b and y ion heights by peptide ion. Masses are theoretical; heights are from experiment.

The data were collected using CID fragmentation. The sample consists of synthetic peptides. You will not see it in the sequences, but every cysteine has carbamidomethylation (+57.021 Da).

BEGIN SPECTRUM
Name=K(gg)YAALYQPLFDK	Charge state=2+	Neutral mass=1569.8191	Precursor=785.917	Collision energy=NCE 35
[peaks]
(262.140 70) [y2]
(374.205 10) [y6++]
(406.208 260) [b2]
(409.208 120) [y3]
(476.748 10) [b7++]
(477.246 410) [b3]
(522.292 20) [y4]
(548.283 250) [b4]
(581.816 10) [b9++]
(583.316 10) [y10++]
(619.345 969) [y5]
(655.351 30) [b10++]
(661.367 470) [b5]
(664.848 10) [y11++]
(712.864 30) [b11++]
(747.404 200) [y6]
(824.430 270) [b6]
(910.467 719) [y7]
(952.489 589) [b7]
(1023.551 569) [y8]
(1049.542 20) [b8]
(1094.588 739) [y9]
(1162.625 90) [b9]
(1165.625 999) [y10]
(1309.694 150) [b10]
(1328.688 90) [y11]
(1424.721 60) [b11]
END SPECTRUM

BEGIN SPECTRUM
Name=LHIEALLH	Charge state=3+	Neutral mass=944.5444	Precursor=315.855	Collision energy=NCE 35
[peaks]
(156.077 220) [y1]
(182.621 40) [b3++]
(191.626 290) [y3++]
(227.145 390) [y4++]
(247.142 669) [b4++]
(251.150 150) [b2]
(269.161 999) [y2]
(282.661 350) [b5++]
(291.666 280) [y5++]
(339.203 270) [b6++]
(348.208 20) [y6++]
(364.234 160) [b3]
(382.245 929) [y3]
(395.745 70) [b7++]
(416.737 929) [y7++]
(453.282 519) [y4]
(493.277 330) [b4]
(564.314 280) [b5]
(677.398 10) [b6]
END SPECTRUM

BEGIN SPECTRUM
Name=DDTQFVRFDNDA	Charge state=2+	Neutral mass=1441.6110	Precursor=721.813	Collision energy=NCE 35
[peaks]
(231.061 30) [b2]
(319.125 70) [y3]
(332.109 40) [b3]
(418.698 20) [y7++]
(434.152 60) [y4]
(460.167 70) [b4]
(492.233 90) [y8++]
(556.262 50) [y9++]
(562.754 90) [b9++]
(581.220 400) [y5]
(607.236 470) [b5]
(619.775 140) [b10++]
(664.299 190) [y11++]
(677.289 999) [b11++]
(706.304 689) [b6]
(737.321 969) [y6]
(836.390 350) [y7]
(862.405 500) [b7]
(983.458 330) [y8]
(1009.474 190) [b8]
(1111.517 60) [y9]
(1124.501 230) [b9]
(1238.544 90) [b10]
END SPECTRUM

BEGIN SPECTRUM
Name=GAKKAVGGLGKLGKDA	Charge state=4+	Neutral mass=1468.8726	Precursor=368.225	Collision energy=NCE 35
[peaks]
(129.066 300) [b2]
(185.792 130) [b6+++]
(193.132 20) [b4++]
(205.082 50) [y2]
(223.806 10) [b8+++]
(228.650 50) [b5++]
(252.145 400) [y5++]
(257.161 80) [b3]
(278.184 150) [b6++]
(286.840 20) [y9+++]
(305.847 30) [y10+++]
(306.695 40) [b7++]
(316.192 40) [y6++]
(323.206 130) [b11+++]
(333.177 80) [y3]
(335.206 50) [b8++]
(338.870 90) [y11+++]
(344.703 150) [y7++]
(360.901 320) [b12+++]
(362.549 20) [y12+++]
(379.908 30) [b13+++]
(385.256 90) [b4]
(390.198 440) [y4]
(391.748 120) [b9++]
(401.245 60) [y8++]
(405.247 80) [y13+++]
(420.259 160) [b10++]
(422.607 390) [b14+++]
(429.756 170) [y9++]
(447.945 410) [y14+++]
(456.293 140) [b5]
(458.267 999) [y10++]
(460.949 310) [b15+++]
(471.624 50) [y15+++]
(484.306 659) [b11++]
(503.282 250) [y5]
(507.801 160) [y11++]
(540.848 20) [b12++]
(543.319 80) [y12++]
(555.361 60) [b6]
(569.359 20) [b13++]
(607.367 40) [y13++]
(612.383 40) [b7]
(631.377 20) [y6]
(633.406 20) [b14++]
(669.404 20) [b8]
(688.399 30) [y7]
(782.488 30) [b9]
(839.510 40) [b10]
END SPECTRUM

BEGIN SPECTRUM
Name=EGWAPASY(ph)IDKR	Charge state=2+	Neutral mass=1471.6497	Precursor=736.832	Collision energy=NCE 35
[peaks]
(303.214 360) [y2]
(373.151 110) [b3]
(418.241 70) [y3]
(431.197 60) [y6++]
(444.188 140) [b4]
(466.716 130) [y7++]
(515.242 639) [y8++]
(531.325 60) [y4]
(541.241 80) [b5]
(550.760 569) [y9++]
(612.278 100) [b6]
(643.800 240) [y10++]
(649.776 110) [b11++]
(672.311 390) [y11++]
(699.310 100) [b7]
(774.355 180) [y5]
(861.387 170) [y6]
(932.424 130) [y7]
(942.339 20) [b8]
(1029.476 999) [y8]
(1055.423 40) [b9]
(1100.514 100) [y9]
(1170.450 180) [b10]
(1298.545 60) [b11]
(1343.614 30) [y11]
END SPECTRUM

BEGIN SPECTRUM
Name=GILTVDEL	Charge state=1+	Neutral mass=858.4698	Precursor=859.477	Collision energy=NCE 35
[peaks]
(376.171 34) [y3]
(385.245 80) [b4]
(475.240 69) [y4]
(484.313 207) [b5]
(576.288 276) [y5]
(599.340 230) [b6]
(689.372 276) [y6]
(728.383 999) [b7]
(802.456 23) [y7]
END SPECTRUM

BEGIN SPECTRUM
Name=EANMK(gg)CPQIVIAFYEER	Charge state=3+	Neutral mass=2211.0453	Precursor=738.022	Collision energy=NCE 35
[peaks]
(304.162 130) [y2]
(315.130 60) [b3]
(372.172 30) [y5++]
(407.690 30) [y6++]
(433.204 170) [y3]
(446.170 60) [b4]
(464.232 90) [y7++]
(473.199 20) [b7++]
(513.766 60) [y8++]
(537.229 40) [b8++]
(570.308 80) [y9++]
(593.771 180) [b9++]
(596.267 559) [y4]
(634.338 490) [y10++]
(643.305 330) [b10++]
(682.864 170) [y11++]
(688.308 300) [b5]
(699.847 310) [b11++]
(743.336 490) [y5]
(762.879 340) [y12++]
(814.373 999) [y6]
(848.339 270) [b6]
(883.948 130) [y13++]
(890.431 150) [b14++]
(927.457 839) [y7]
(945.392 20) [b7]
(949.469 80) [y14++]
(954.953 130) [b15++]
(1006.490 140) [y15++]
(1019.474 60) [b16++]
(1026.526 430) [y8]
(1042.009 10) [y16++]
(1073.450 40) [b8]
(1139.609 60) [y9]
(1186.534 40) [b9]
(1267.668 60) [y10]
(1285.603 40) [b10]
END SPECTRUM